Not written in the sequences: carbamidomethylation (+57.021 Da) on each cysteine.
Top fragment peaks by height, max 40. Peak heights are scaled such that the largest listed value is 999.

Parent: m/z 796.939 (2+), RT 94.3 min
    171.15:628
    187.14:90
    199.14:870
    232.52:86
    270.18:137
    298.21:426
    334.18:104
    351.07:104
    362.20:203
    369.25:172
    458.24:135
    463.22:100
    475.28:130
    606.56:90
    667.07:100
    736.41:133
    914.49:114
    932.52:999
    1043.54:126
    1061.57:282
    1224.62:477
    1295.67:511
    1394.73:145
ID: VVVAYEPVW(kyn)AIGTGK
Reliability: 0.90
Could also be: none found
Modifications: oxidation to kynurenine on W9
Chemical formula: C75H117N17O21
Explained intensity: 89%
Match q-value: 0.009
Protein: Triosephosphate isomerase (RvY_15542-1, A0A1D1VWH4)
Organism: Ramazzottius varieornatus
Peaks accounted for: 932.52 y9; 199.14 b2; 171.15 a2; 1295.67 y12; 1224.62 y11; 298.21 b3; 1061.57 y10; 362.20 y4; 369.25 b4; 1394.73 y13; 270.18 internal VVA; 458.24 y9-17^2; 736.41 y7; 475.28 y5; 1043.54 y10-18; 463.22 internal VAYE

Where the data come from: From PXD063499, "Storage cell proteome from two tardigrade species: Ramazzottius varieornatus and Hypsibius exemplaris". Species in the dataset: Ramazzottius varieornatus and Hypsibius exemplaris. Experimental condition: material: storage cells; treatment: starved 48 h. The proteins were cleaved with trypsin. The spectra come from Orbitrap Exploris 480, and fragmentation was by HCD.